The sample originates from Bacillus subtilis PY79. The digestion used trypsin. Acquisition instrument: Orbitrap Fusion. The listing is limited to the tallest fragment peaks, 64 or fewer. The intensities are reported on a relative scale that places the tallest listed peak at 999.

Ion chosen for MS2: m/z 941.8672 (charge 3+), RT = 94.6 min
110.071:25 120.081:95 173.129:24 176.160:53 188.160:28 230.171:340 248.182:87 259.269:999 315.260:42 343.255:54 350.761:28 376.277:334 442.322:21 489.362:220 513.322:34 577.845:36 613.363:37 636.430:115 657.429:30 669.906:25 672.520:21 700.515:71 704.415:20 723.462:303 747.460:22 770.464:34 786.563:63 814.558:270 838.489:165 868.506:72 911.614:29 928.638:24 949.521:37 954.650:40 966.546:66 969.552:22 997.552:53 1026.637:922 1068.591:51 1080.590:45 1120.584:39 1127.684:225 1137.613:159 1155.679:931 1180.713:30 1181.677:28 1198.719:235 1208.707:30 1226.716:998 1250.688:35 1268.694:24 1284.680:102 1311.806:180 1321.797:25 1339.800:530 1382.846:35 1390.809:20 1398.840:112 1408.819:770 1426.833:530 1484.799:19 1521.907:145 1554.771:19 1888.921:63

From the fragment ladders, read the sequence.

For precursor m/z 941.8672 and charge 3+: neutral mass 2822.580 Da.

y-ion series, C-terminus onward, starting at 19.018 (water plus a proton):
y1 376.277: +357.259 = K(+229.16)
y2 489.362: +113.085 = L/I
y3 636.430: +147.068 = F
y4 723.462: +87.032 = S
y5 838.489: +115.027 = D
y6 966.546: +128.057 = Q
y7 1080.590: +114.044 = N
y8 1137.613: +57.023 = G
y9 1284.680: +147.067 = F
y11 1484.799: +200.119 = possibly L/I + S, or T + V
Last y ion to MH+: 1338.79 = residues left unassigned

Reading the b ions from the N-terminus, with a proton (1.007) as the start:
b1 343.255: +342.248 = L/I with the terminal +229.16
b2 700.515: +357.260 = K(+229.16)
b3 814.558: +114.043 = N
b4 911.614: +97.056 = P
b5 1026.637: +115.023 = D
b6 1155.679: +129.042 = E
b7 1226.716: +71.037 = A
b8 1339.800: +113.084 = L/I
b9 1426.833: +87.033 = S

Given the precursor mass, the b ion at 1426.833 and the y ion at 1284.680 break bonds that are 113.08 apart: L/I

The peptide matched here is [TMT6plex]-LK[TMT6plex]NPDEALSLFGNQDSFLK[TMT6plex]; its mass is calculated as 2822.579 Da. These steps cannot tell L from I.

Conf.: 99%
What each peak is: 120.08 (Imm-F); 230.17 (cleaved tag); 315.26 (a(1)); 343.26 (b(1)); 350.76 (b(2)(2+)); 376.28 (y(1)); 489.36 (y(2)); 636.43 (y(3)); 672.52 (a(2)); 700.52 (b(2)); 723.46 (y(4)); 770.46 (b(10)(2+)); 786.56 (a(3)); 814.56 (b(3)); 838.49 (y(5)); 911.61 (b(4)); 949.52 (y(6)-NH3); 966.55 (y(6)); 1026.64 (b(5)); 1080.59 (y(7)); 1120.58 (y(8)-NH3); 1127.68 (a(6)); 1137.61 (y(8)); 1155.68 (b(6)); 1198.72 (a(7)); 1208.71 (b(7)-H2O); 1226.72 (b(7)); 1284.68 (y(9)); 1311.81 (a(8)); 1321.80 (b(8)-H2O); 1339.80 (b(8)); 1398.84 (a(9)); 1408.82 (b(9)-H2O); 1426.83 (b(9)); 1484.80 (y(11)); 1521.91 (b(10)-H2O)